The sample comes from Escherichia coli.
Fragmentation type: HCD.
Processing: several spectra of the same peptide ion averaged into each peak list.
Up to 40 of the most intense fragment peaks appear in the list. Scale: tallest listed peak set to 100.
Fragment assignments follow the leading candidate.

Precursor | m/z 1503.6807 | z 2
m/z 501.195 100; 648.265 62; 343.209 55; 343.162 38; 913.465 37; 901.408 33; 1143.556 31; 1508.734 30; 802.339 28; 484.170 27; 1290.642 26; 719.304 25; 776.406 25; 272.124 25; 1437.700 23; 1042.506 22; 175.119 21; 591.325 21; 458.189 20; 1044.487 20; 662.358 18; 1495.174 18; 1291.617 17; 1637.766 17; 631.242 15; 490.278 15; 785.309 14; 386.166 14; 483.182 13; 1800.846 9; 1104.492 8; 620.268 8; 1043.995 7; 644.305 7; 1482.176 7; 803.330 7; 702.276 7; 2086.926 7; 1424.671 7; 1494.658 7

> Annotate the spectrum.
175.12 (y1 +R); 343.21 (y3 +PA); 490.28 (y4 +F); 591.33 (y5 +T); 662.36 (y6 +A); 776.41 (y7 +N); 913.47 (y8 +H); 1042.51 (y9 +E); 1143.56 (y10 +T); 1437.70 (y12 +FF); 1508.73 (y13 +A); 1637.77 (y14 +E); 1800.85 (y15 +Y); 1044.00 (y18^2 +NAT); 343.16 (b3 +DLN); 484.17 (b4-18); 631.24 (b5-18); 702.28 (b6-18); 803.33 (b7-18); 1495.17 (precursor-17^2)

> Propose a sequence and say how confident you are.
DLND(co2)FATVNATYEAFFTEHNATFPAR [very high]

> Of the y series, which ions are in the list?
y1, y3, y4, y5, y6, y7, y8, y9, y10, y12, y13, y14, y15 and y18.

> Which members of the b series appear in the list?
b3.

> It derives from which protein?
2-iminobutanoate/2-iminopropanoate deaminase (ridA, P0AF93), residues 80 to 105.

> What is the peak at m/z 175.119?
For m/z 175.119, the assignment is y1: the last residue (R), charge 1+.